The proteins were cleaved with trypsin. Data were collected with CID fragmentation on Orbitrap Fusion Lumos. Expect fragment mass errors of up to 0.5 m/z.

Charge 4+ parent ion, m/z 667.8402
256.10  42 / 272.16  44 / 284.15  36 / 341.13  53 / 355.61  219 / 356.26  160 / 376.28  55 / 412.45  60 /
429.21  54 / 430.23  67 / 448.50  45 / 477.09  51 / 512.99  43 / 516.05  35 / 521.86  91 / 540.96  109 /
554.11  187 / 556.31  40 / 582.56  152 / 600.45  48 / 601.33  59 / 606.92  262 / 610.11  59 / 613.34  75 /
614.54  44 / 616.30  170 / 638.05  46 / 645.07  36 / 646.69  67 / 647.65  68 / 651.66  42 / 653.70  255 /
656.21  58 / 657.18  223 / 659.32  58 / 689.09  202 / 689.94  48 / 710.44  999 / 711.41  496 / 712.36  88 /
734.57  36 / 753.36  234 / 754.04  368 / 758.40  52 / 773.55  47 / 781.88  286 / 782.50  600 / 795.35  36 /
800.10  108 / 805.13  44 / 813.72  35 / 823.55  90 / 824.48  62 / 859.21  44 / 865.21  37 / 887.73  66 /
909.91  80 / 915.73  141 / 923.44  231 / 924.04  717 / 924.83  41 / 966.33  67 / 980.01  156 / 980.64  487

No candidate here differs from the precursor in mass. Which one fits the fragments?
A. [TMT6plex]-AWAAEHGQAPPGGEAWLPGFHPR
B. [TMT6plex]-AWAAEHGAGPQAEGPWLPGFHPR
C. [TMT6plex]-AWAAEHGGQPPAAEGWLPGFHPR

(B)

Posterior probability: 99%
Matched peaks:
710.44 → y6
711.41 → y6 M+1
781.88 → b14^2
653.70 → b11^2
753.36 → b13^2
923.44 → b16^2
355.61 → y6^2
689.09 → b12^2
554.11 → y9^2
980.01 → b17^2
582.56 → y10^2
540.96 → b9^2
800.10 → b21^3
823.55 → y7 or y15^2
613.34 → y5
758.40 → b5
272.16 → y2
556.31 → y4